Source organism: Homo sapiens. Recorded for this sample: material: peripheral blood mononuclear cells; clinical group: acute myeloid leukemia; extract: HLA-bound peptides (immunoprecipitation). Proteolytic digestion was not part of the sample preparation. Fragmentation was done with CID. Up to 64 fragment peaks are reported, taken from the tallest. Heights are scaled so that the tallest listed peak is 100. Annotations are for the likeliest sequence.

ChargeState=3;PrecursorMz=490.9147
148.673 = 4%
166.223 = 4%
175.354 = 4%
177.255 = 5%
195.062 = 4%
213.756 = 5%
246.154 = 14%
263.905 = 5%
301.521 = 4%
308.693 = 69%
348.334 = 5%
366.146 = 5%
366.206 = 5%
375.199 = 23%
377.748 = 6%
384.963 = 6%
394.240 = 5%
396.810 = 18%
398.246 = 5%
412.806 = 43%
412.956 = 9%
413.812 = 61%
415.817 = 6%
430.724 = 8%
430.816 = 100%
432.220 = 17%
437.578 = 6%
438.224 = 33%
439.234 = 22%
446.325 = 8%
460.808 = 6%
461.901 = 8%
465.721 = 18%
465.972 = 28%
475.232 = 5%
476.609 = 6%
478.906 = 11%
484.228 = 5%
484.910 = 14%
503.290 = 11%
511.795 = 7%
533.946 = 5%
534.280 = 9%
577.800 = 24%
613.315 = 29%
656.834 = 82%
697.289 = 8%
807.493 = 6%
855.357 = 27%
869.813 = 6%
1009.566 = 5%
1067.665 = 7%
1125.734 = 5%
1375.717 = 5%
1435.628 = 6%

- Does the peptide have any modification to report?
  No modifications to list.

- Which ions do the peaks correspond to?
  {"246.15": "y2 +AR", "375.20": "y3 +E", "503.29": "y4 +K", "308.69": "y5++ +I", "366.21": "y6++ +D", "534.28": "y9++ +HQA", "577.80": "y10++ +S", "613.32": "y11++ +A", "656.83": "y12++ +S", "438.22": "y12+++", "461.90": "y13+++ +A", "855.36": "b9", "484.91": "parent-H2O+++"}

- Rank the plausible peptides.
  SASASHQADIKEAR
How sure: 99%
Next best: none